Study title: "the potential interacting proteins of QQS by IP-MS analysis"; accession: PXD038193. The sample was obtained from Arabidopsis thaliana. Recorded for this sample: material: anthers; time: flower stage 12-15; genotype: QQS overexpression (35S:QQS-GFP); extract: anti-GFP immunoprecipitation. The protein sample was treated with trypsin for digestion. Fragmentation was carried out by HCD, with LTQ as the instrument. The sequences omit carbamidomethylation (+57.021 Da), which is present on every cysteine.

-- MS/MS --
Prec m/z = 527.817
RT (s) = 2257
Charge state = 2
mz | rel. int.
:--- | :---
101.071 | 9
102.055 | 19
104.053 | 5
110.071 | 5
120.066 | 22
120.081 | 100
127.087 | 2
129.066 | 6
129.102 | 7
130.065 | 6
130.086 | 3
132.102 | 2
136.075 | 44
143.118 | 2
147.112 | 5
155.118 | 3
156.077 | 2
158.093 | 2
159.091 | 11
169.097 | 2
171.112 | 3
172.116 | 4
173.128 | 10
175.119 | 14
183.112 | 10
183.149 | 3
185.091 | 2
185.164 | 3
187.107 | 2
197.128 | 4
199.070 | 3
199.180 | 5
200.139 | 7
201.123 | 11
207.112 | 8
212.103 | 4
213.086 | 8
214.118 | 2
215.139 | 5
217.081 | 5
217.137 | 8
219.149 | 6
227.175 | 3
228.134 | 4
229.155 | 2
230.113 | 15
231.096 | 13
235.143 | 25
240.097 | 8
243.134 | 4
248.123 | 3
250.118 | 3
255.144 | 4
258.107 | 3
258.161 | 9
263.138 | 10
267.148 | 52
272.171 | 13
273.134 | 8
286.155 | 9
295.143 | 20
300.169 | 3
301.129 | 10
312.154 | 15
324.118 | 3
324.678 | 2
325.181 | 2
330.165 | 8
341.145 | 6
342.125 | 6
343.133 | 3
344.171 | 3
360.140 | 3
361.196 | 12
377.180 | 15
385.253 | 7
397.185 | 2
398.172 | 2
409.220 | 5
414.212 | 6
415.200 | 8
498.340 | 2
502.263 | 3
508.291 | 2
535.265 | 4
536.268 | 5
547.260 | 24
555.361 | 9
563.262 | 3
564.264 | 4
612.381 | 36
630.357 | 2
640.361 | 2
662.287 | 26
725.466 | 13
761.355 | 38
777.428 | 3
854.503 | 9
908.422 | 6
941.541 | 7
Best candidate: LSELGGIIPR
Est. probability: 0.99
Chemical formula: C47H83N13O14
Monoisotopic mass: 1053.6182 Da
Matched intensity: 21%
Backbone bonds with an ion: 9 of 9
From protein: Phytyl ester synthase 1, chloroplastic (PES1, Q9ZVN2)
Location: 292-301
Species: Arabidopsis thaliana
Peptide ends: one end was not made by the enzyme
Order not fixed by the main ion series: none
Fragment ions:
175.12 y(1)
272.17 y(2)
385.25 y(3)
498.34 y(4)
555.36 y(5)
612.38 y(6)
725.47 y(7)
854.50 y(8)
941.54 y(9)
201.12 b(2)
330.17 b(3)
158.09 y(1)-NH3
255.14 y(2)-NH3
183.11 b(2)-H2O
312.15 b(3)-H2O
173.13 a(2)
102.06 Imm-E